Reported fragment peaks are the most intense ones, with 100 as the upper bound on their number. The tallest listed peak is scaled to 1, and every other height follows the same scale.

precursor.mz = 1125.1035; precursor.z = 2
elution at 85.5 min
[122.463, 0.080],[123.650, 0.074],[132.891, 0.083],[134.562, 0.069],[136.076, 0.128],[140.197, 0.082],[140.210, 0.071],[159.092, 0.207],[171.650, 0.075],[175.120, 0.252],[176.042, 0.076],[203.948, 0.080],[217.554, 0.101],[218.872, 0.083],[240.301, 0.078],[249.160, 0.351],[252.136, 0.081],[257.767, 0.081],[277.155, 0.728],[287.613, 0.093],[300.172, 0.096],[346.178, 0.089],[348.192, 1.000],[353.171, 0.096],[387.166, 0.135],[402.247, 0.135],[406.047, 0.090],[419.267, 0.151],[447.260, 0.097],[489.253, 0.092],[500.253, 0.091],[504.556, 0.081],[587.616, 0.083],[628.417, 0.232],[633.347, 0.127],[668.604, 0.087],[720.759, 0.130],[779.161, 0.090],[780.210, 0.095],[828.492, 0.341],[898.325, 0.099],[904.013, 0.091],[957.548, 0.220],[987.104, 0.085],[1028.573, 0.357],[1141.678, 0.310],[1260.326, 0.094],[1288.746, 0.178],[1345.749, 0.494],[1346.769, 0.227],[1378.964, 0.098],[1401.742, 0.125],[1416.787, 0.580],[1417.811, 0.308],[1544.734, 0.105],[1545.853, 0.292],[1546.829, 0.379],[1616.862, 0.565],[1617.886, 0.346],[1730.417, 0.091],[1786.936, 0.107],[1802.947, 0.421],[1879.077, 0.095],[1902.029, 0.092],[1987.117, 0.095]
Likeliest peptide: LYAVWAEAGFLAEAELLNLR
Confidence in the match: firm
Other contenders: nothing close
Formula: C106H161N25O29 | Monoisotopic mass: 2248.1892 Da | Mass error: +1.4 ppm | From protein: Transketolase (TKT, P29401) | Position in protein: 82-101 | Protein's organism: Homo sapiens | Neutral mass: 2248.192 Da | Order taken from the database: L1-Y2, A14-E15, N18-L19
Explained peaks:
Y immonium: 136.076
W immonium: 159.092
y1: 175.120
a2: 249.160
b2: 277.155
b3: 348.192
internal-WAE: 387.166
y3: 402.247
a4: 419.267
b4: 447.260
y5: 628.417
b5: 633.347
y7: 828.492
y8: 957.548
y9: 1028.573
y10: 1141.678
y11: 1288.746
y12: 1345.749
y13: 1416.787
y14: 1545.853
y15: 1616.862
y16: 1802.947
y17: 1902.029

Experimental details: Species sampled: Homo sapiens. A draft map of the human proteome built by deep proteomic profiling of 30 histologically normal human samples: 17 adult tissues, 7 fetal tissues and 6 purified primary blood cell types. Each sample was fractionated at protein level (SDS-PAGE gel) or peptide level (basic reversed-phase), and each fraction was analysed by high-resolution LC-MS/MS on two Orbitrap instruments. The technique used to fragment the peptides was HCD.